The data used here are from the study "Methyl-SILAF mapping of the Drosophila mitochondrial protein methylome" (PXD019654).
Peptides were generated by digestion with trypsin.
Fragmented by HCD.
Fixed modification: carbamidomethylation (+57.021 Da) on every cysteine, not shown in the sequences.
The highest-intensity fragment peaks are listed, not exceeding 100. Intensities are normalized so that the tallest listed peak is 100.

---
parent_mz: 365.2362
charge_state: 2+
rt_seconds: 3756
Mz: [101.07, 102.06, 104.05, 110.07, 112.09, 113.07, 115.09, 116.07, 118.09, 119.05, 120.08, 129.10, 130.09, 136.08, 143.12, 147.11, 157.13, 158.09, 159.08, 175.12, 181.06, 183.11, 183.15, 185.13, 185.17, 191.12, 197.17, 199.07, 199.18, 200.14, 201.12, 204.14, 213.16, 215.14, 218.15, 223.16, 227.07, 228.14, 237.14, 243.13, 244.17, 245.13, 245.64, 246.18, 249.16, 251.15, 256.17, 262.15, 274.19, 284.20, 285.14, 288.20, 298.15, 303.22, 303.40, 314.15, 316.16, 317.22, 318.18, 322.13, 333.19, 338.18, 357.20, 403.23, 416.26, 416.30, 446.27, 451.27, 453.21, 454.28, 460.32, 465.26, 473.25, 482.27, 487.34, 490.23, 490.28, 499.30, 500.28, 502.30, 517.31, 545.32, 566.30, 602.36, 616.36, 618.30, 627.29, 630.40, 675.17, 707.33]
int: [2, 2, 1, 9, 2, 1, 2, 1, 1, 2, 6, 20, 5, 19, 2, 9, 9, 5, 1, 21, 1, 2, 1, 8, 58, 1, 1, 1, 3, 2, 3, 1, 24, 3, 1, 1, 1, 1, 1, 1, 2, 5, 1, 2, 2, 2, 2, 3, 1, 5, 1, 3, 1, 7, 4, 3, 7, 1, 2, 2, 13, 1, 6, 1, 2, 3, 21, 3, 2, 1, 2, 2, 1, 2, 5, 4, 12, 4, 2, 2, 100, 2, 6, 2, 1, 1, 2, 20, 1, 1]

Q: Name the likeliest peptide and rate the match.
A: VLAIASR
How sure: confident, 99%

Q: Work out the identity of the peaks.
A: R-NH3 immonium (112.09), internal-LA-CO (157.13), y1-NH3 (158.09), internal-AS (159.08), y1 (175.12), internal-LA (185.13), a2 (185.17), b2 (213.16), y2-NH3 (245.13), internal-AIA (256.17), y2 (262.15), b3 (284.20), y3-NH3 (316.16), y3 (333.19), y4 (446.27), y5-H2O (499.30), y5-NH3 (500.28), y5 (517.31), y6 (630.40)

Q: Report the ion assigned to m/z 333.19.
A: The signal at m/z 333.19 corresponds to y3, namely the last 3 residues (ASR), charge 1+.

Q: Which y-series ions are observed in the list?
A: y1, y2, y3, y4, y5 and y6.